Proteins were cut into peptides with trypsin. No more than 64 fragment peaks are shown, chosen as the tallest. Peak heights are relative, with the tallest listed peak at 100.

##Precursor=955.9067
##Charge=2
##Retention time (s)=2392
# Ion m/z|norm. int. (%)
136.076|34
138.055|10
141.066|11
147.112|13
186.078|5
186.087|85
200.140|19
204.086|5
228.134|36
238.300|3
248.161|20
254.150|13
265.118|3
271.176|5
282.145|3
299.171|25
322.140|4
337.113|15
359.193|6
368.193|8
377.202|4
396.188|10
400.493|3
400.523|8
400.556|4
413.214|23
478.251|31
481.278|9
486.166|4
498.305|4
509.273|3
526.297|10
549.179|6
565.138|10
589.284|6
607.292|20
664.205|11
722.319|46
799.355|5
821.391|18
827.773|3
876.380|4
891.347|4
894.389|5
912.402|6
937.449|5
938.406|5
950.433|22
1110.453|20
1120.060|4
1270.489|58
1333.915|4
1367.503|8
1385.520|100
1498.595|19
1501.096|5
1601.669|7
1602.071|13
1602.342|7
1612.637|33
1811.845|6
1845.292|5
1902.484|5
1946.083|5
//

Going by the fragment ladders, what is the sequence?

Neutral precursor mass: 1909.799 Da, from m/z 955.9067 at charge 2+.

y fragments, read from the C-terminus, starting with one water and one proton (19.018):
y1 147.112: +128.094 = K
y2 248.161: +101.049 = T
y3 377.202: +129.041 = E
y4 478.251: +101.049 = T
y5 607.292: +129.041 = E
y6 722.319: +115.027 = D
y7 821.391: +99.072 = V
y8 950.433: +129.042 = E
y9 1110.453: +160.020 = C(+57.02)
y10 1270.489: +160.036 = C(+57.02)
y11 1385.520: +115.031 = D
y12 1498.595: +113.075 = L/I
y13 1612.637: +114.042 = N
Delta mass, final y ion to intact peptide (MH+): 298.17 = residues left unassigned

b series read N-terminus first; origin at a proton (1.007):
b2 186.087: +185.080 = tentatively A + N, or G + Q, order unknown
b3 299.171: +113.084 = L/I
b4 413.214: +114.043 = N
b5 526.297: +113.083 = L/I

So far the sequence reads <gap 185.080>LNLDC[Carbamidomethyl]C[Carbamidomethyl]EVDETETK, with masses in place of the unread parts. L is written for L/I.

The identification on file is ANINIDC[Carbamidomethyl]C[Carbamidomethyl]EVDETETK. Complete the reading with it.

185.080: AN, 185.080 by calculation
Its calculated mass is 1909.803 Da, and the precursor gives 1909.799.

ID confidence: 99%
Ion assignments: 147.112 y1+, 186.087 b2+, 200.140 internal NI-CO, 228.134 internal NI, 248.161 y2+, 271.176 a3+, 282.145 b3-NH3+, 299.171 b3+, 359.193 y3-H2O+, 377.202 y3+, 396.188 b4-NH3+, 413.214 b4+, 478.251 y4+, 498.305 a5+, 509.273 b5-NH3+, 526.297 b5+, 549.179 internal IDC[Carbamidomethyl]C[Carbamidomethyl], 565.138 internal DC[Carbamidomethyl]C[Carbamidomethyl]E, 589.284 y5-H2O+, 607.292 y5+, 722.319 y6+, 821.391 y7+, 950.433 y8+, 1110.453 y9+, 1270.489 y10+, 1367.503 y11-H2O+, 1385.520 y11+, 1498.595 y12+, 1612.637 y13+